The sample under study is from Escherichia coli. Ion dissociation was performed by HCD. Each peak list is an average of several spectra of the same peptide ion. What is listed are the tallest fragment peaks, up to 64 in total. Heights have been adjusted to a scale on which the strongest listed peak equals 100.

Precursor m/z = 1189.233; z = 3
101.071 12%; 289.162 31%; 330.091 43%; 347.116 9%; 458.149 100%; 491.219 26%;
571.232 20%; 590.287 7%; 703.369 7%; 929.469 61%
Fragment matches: 101.07 (Q immonium) | 289.16 (y3) | 330.09 (b2) | 458.15 (b3) | 491.22 (y5) | 571.23 (b4) | 590.29 (y6) | 703.37 (y7) | 929.47 (y9)
Candidate sequences:
- C(+39.99)WQLGDANPILFIHDVGAGGLSNAM(+15.99)PELVSDGGR, 60%